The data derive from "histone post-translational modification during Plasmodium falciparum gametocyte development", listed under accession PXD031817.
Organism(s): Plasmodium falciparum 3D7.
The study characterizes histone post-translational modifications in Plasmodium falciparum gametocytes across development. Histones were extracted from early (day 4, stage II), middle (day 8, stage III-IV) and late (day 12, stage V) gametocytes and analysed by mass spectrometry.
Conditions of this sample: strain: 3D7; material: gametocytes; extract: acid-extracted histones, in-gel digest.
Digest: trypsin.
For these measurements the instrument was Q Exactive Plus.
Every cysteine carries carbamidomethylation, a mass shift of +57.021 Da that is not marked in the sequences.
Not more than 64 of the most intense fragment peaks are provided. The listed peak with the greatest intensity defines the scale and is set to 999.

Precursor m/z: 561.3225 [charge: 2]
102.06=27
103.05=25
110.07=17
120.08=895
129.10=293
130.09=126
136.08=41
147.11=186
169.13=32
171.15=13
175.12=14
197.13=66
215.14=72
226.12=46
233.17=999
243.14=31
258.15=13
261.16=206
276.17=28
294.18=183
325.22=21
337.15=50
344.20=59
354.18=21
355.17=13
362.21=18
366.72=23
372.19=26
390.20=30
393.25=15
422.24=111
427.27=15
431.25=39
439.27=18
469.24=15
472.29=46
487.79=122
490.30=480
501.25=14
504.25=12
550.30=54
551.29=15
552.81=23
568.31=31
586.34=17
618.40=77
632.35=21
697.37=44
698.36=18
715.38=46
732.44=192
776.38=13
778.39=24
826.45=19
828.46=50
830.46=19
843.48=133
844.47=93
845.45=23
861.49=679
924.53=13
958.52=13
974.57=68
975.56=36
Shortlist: {"FIENKPVFK": "almost certain"}
Molecular formula: C55H84N12O13
Monoisotopic mass: 1120.6281 Da
Precursor error: +2.1 ppm
Cleavages seen: 8 of 8
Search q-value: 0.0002
From protein: Osmiophilic body protein G377 (PF3D7_1250100, Q8I4T3)
Organism: Plasmodium falciparum
Observed mass: 1120.630 Da
Peak labels:
immonium E 102.06
immonium F 120.08
y1-H2O 129.10
y1-NH3 130.09
y1 147.11
internal PV-CO 169.13
internal PV 197.13
internal IE-CO 215.14
a2 233.17
internal IE 243.14
b2 261.16
y2-H2O 276.17
y2 294.18
internal KPV 325.22
internal PVF 344.20
a3 362.21
y6 2+ 366.72
b3-H2O 372.19
b3 390.20
y3 393.25
y7-H2O 2+ 422.24
y7 2+ 431.25
internal NKPV 439.27
internal ENKP 469.24
y4-H2O 472.29
y8 2+ 487.79
y4 490.30
b4 504.25
prec-NH3 2+ 552.81
y5 618.40
b5 632.35
y6 732.44
b7 828.46
y7-H2O 843.48
y7 861.49
y8 974.57